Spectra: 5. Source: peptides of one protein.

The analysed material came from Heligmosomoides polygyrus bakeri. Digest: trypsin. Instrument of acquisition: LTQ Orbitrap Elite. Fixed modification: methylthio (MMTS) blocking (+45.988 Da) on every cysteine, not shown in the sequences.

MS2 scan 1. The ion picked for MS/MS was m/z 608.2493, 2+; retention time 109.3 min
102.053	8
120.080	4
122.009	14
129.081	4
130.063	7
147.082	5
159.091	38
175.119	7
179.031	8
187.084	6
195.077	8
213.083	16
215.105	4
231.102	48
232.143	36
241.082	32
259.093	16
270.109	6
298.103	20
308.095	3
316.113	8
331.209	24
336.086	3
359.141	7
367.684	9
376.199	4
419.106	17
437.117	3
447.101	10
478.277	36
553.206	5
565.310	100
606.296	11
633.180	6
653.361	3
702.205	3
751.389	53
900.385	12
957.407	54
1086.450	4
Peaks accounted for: 175.119 is y1+, 232.143 is y2+, 331.209 is y3+, 478.277 is y4+, 565.310 is y5+, 751.389 is y6+, 376.199 is y6++, 900.385 is y7+, 957.407 is y8+, 1086.450 is y9+, 259.093 is b2+, 316.113 is b3+, 367.684 is y6-NH3++, 241.082 is b2-H2O+, 298.103 is b3-H2O+, 447.101 is b4-H2O+, 633.180 is b5-H2O+, 102.053 is a1+, 336.086 is internal-CW, 120.080 is F immonium, 159.091 is W immonium
Leading candidate: EEGCWSFVGR (very high)

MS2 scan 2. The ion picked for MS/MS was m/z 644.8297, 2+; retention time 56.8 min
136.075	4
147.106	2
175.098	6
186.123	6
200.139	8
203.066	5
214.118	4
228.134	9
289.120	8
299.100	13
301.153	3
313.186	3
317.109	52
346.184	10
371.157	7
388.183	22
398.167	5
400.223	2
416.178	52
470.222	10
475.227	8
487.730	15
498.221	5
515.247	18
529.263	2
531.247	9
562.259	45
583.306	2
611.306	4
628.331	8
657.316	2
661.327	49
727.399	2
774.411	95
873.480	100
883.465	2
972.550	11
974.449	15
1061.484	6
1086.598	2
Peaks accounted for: 346.184 is y3+, 475.227 is y4+, 562.259 is y5+, 661.327 is y6+, 774.411 is y7+, 873.480 is y8+, 972.550 is y9+, 1086.598 is y10+, 203.066 is b2+, 317.109 is b3+, 416.178 is b4+, 515.247 is b5+, 628.331 is b6+, 727.399 is b7+, 299.100 is b3-H2O+, 398.167 is b4-H2O+, 498.221 is b5-NH3+, 611.306 is b6-NH3+, 388.183 is a4+, 186.123 is internal-NV-CO, 214.118 is internal-NV, 301.153 is internal-SNV, 313.186 is internal-NVV, 400.223 is internal-SNVV
Leading candidate: DSNVVLVSEGNR (very high)

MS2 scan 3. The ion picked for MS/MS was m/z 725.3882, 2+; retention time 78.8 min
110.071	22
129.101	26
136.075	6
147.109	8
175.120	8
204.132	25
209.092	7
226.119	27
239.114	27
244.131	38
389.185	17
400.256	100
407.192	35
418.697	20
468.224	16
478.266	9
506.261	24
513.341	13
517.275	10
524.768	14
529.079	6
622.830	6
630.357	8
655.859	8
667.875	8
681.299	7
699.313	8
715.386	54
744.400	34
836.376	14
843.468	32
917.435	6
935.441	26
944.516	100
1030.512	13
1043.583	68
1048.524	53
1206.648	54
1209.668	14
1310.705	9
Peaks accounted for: 175.120 is y1+, 517.275 is y4+, 630.357 is y5+, 744.400 is y6+, 843.468 is y7+, 944.516 is y8+, 1043.583 is y9+, 1206.648 is y10+, 667.875 is y11++, 244.131 is b2+, 407.192 is b3+, 506.261 is b4+, 226.119 is b2-H2O+, 389.185 is b3-H2O+, 478.266 is a4+, 136.075 is Y immonium
Leading candidate: DKYVTVNIENVR (very high)

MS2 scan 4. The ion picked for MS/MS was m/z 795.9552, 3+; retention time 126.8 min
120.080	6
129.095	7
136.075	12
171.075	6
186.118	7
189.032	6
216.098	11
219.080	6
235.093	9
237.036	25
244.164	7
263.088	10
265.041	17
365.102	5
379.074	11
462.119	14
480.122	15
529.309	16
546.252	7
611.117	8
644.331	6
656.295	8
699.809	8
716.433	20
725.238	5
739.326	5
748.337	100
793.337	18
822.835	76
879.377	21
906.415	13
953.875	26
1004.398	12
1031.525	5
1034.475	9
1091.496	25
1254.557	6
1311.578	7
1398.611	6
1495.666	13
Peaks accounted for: 244.164 is y2+, 529.309 is y4+, 644.331 is y5+, 793.337 is y6+, 906.415 is y7+, 1034.475 is y9+, 1091.496 is y10+, 546.252 is y10++, 1254.557 is y11+, 1311.578 is y12+, 656.295 is y12++, 1398.611 is y13+, 699.809 is y13++, 1495.666 is y14+, 748.337 is y14++, 822.835 is y15++, 879.377 is y16++, 953.875 is y17++, 1004.398 is y18++, 379.074 is b3+, 480.122 is b4+, 739.326 is y14-H2O++, 237.036 is a2+, 216.098 is internal-NT, 235.093 is internal-CI-CO, 263.088 is internal-CI, 136.075 is Y immonium
Leading candidate: DCNTCICPSGYGGALCDERPK (very high)

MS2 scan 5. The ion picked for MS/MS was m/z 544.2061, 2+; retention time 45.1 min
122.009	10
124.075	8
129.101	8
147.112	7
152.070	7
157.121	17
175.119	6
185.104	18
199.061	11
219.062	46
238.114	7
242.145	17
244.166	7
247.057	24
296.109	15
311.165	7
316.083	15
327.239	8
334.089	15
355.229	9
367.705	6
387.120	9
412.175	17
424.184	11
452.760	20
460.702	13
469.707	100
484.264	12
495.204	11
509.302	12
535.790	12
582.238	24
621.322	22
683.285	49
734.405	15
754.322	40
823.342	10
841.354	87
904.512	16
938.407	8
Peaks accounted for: 147.112 is y1+, 296.109 is y2+, 495.204 is y4+, 582.238 is y5+, 683.285 is y6+, 754.322 is y7+, 841.354 is y8+, 938.407 is y9+, 469.707 is y9++, 247.057 is b2+, 334.089 is b3+, 129.101 is y1-H2O+, 823.342 is y8-H2O+, 412.175 is y8-H2O++, 460.702 is y9-H2O++, 387.120 is b4-H2O+, 122.009 is a1+, 219.062 is a2+
Leading candidate: CPSATSAQCK (very high)

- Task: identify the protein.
  Metalloendopeptidase (HPBE_LOCUS16642, A0A183G4Z8).

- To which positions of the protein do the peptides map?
  CPSATSAQCK (362-371), EEGCWSFVGR (618-627), DKYVTVNIENVR (666-677), DCNTCICPSGYGGALCDERPK (772-792), DSNVVLVSEGNR (841-852).

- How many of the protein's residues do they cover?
  A total of 65 of 874 residues (7%).